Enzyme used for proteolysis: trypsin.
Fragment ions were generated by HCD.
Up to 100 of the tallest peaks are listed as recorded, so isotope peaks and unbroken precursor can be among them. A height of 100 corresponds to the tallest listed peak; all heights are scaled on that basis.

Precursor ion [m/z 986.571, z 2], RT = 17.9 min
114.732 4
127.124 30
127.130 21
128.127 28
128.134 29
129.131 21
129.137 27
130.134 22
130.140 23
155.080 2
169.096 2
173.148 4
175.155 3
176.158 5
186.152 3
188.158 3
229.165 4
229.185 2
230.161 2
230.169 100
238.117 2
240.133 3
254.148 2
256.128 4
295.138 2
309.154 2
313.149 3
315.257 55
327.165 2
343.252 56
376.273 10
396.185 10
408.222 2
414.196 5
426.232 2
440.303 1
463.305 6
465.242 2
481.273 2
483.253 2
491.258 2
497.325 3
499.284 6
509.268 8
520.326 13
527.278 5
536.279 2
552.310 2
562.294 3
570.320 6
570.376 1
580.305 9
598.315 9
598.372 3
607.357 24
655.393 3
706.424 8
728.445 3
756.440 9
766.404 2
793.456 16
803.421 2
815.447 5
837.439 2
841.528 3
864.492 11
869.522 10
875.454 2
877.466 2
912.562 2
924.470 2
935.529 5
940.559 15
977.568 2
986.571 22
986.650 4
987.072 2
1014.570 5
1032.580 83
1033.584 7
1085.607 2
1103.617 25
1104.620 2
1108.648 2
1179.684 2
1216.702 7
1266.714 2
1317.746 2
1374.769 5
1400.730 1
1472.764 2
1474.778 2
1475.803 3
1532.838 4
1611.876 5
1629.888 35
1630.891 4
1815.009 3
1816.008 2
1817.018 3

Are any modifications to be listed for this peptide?
Yep: a TMT 6/10/11-plex tag on the N-terminus and a TMT 6/10/11-plex tag on K17.

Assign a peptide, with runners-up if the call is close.
[TMT6plex]-IPGTGTLAPAASVSGSK[TMT6plex] [99%]

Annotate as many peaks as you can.
127.124 tag reporter, 127.130 tag reporter, 128.127 tag reporter, 128.134 tag reporter, 129.131 tag reporter, 129.137 tag reporter, 130.134 tag reporter, 130.140 tag reporter, 155.080 int PG, 169.096 int AP, 230.169 cleaved tag, 238.117 int PGT-H2O, 240.133 int APA, 256.128 int PGT, 313.149 int PGTG, 315.257 a1, 327.165 int PAAS, 343.252 b1, 376.273 y1, 414.196 int PGTGT, 426.232 int PAASV, 440.303 b2, 463.305 y2, 497.325 b3, 520.326 y3, 527.278 int PGTGTL, 552.310 y10^2+, 570.376 a4, 598.372 b4, 607.357 y4, 655.393 b5, 706.424 y5, 728.445 a6, 756.440 b6, 793.456 y6, 815.447 y16^2+, 841.528 a7, 864.492 y7, 869.522 b7, 912.562 a8, 935.529 y8, 940.559 b8, 977.568 parent-H2O^2+, 986.571 parent^2+, 987.072 parent^2+ iso1, 1014.570 y9-H2O, 1032.580 y9, 1033.584 y9 iso1, 1085.607 y10-H2O, 1103.617 y10, 1104.620 y10 iso1, 1108.648 b10, 1179.684 b11, 1216.702 y11, 1266.714 b12, 1317.746 y12, 1374.769 y13, 1475.803 y14, 1532.838 y15, 1611.876 y16-H2O, 1629.888 y16, 1630.891 y16 iso1

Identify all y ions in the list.
y1, y2, y3, y4, y5, y6, y7, y8, y9, y10, y11, y12, y13, y14, y15 and y16.

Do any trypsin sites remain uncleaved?
None.

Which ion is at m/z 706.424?
The annotation at m/z 706.424 is y5, which stands for the last 5 residues (VSGSK), charge 1+.

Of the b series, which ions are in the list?
b1, b2, b3, b4, b5, b6, b7, b8, b10, b11 and b12.